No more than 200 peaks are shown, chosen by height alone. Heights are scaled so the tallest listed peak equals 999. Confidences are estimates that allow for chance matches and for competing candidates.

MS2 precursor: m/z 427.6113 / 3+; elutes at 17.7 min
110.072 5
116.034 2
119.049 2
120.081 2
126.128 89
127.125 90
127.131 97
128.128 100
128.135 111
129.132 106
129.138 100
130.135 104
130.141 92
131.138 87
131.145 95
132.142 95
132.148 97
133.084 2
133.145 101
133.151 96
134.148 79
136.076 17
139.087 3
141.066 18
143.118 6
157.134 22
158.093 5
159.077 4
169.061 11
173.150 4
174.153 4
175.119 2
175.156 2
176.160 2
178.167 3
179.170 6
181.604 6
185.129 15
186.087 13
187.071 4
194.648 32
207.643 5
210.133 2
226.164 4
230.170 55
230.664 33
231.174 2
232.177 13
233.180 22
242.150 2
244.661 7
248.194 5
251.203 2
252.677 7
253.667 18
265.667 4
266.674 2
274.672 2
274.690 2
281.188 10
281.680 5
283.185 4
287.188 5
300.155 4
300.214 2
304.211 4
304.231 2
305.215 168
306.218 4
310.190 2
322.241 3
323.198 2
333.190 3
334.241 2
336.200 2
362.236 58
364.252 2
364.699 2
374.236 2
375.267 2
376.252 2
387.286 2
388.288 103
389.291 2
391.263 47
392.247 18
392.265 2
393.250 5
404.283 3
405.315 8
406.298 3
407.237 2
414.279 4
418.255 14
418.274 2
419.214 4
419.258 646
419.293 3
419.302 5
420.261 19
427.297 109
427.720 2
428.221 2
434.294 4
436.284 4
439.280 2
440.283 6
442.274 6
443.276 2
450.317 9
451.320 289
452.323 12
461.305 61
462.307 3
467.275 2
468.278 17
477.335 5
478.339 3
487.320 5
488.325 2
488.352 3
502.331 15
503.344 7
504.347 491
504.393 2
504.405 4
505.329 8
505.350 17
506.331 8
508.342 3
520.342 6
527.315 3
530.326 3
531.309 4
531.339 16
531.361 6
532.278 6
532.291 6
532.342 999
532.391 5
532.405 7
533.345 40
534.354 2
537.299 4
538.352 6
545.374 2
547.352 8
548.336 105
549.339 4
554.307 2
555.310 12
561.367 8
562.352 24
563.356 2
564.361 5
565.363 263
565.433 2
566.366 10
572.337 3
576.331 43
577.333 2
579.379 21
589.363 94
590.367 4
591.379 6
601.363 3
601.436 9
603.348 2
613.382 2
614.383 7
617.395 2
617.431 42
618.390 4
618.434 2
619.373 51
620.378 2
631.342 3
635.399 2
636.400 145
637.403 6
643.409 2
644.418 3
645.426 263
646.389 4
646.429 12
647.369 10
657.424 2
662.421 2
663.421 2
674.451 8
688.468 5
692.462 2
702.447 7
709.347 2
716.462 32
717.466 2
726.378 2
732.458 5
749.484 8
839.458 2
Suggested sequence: (+304.21)-GGILANK(+304.21), near certain
PTMs: a TMTpro tag on the N-terminus and a TMTpro tag on K7
Elemental formula: C45[13C]14H103N11[15N]4O15
Explained intensity: 81%
Organism: Mus musculus
Order not shown by the fragments: none
Peak labels: 126.128 is reporter ion, 127.125 is reporter ion, 127.131 is reporter ion, 128.128 is reporter ion, 128.135 is reporter ion, 129.132 is reporter ion, 129.138 is reporter ion, 130.135 is reporter ion, 130.141 is reporter ion, 131.138 is reporter ion, 131.145 is reporter ion, 132.142 is reporter ion, 132.148 is reporter ion, 133.145 is reporter ion, 133.151 is reporter ion, 134.148 is reporter ion, 157.134 is internal-LA-CO, 158.093 is internal-AN-CO, 185.129 is internal-LA, 186.087 is internal-AN, 226.164 is y1²⁺, 274.672 is y2-NH3²⁺, 283.185 is y2²⁺, 305.215 is tag ion, 306.218 is tag ion M+1, 310.190 is y3-NH3²⁺, 334.241 is a1, 362.236 is b1, 391.263 is a2, 392.265 is a2 M+1, 419.258 is b2, 420.261 is b2 M+1, 434.294 is y1-NH3, 451.320 is y1, 452.323 is y1 M+1, 504.347 is a3, 532.342 is b3, 533.345 is b3 M+1, 547.352 is y2-H2O, 548.336 is y2-NH3, 549.339 is y2-NH3 M+1, 565.363 is y2, 566.366 is y2 M+1, 617.431 is a4, 618.390 is y3-H2O, 618.434 is a4 M+1, 619.373 is y3-NH3, 620.378 is y3-NH3 M+1, 636.400 is y3, 637.403 is y3 M+1, 645.426 is b4, 646.429 is b4 M+1, 688.468 is a5, 716.462 is b5, 717.466 is b5 M+1, 732.458 is y4-NH3, 749.484 is y4

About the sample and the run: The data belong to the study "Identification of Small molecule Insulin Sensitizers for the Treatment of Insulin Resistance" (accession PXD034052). Sample origin: Mus musculus. Recorded for this sample: multiplex: pooled TMTpro-16plex channels of mixed experimental conditions. For digestion, trypsin was used. Mass spectrometer Orbitrap Eclipse, fragmentation HCD.